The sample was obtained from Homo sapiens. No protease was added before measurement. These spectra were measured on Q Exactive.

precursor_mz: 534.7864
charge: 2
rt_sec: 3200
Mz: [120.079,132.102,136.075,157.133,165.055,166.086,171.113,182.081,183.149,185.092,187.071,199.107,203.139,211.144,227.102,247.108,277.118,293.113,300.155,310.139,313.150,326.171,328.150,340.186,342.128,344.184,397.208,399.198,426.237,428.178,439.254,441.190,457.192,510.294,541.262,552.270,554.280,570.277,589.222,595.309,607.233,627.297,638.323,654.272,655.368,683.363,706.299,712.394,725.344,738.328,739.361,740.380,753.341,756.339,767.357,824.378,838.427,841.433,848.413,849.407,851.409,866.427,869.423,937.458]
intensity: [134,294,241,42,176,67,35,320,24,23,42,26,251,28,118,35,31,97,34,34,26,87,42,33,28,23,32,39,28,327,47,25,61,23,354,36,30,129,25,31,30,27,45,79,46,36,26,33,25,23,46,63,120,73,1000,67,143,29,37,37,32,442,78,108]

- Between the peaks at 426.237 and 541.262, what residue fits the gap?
  With a residue mass of 115.027, aspartate (D) matches the gap of 115.025.

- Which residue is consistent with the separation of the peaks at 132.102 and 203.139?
  The spacing comes out at 71.037. That corresponds to alanine (A), residue mass 71.037.

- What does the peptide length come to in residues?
  It contains 10 residues.

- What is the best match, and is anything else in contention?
  LPSQDPEVAL
Conf.: near certain
Other possibilities: none in contention

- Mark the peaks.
  y1 (132.102), int(VA) (171.113), a2 (183.149), int(PS) (185.092), int(PE-CO) (199.107), y2 (203.139), b2 (211.144), int(PE) (227.102), int(EVA) (300.155), int(PSQ) (313.150), int(PEV) (326.171), int(DPE) (342.128), int(PEVA) (397.208), b4 (426.237), int(PSQD) (428.178), y5-H2O (510.294), b5 (541.262), int(PSQDPE) (654.272), a7 (739.361), b7 (767.357), a8 (838.427), b8-H2O (848.413), b8-NH3 (849.407), b8 (866.427), b9 (937.458)

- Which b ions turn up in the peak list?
  b2, b4, b5, b7, b8 and b9.

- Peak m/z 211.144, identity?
  The ion at m/z 211.144 is b2, corresponding to the first 2 residues (LP), charge 1+.

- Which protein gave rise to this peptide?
  Ubiquitin carboxyl-terminal hydrolase 34 (USP34, Q70CQ2), residues 3491 to 3500.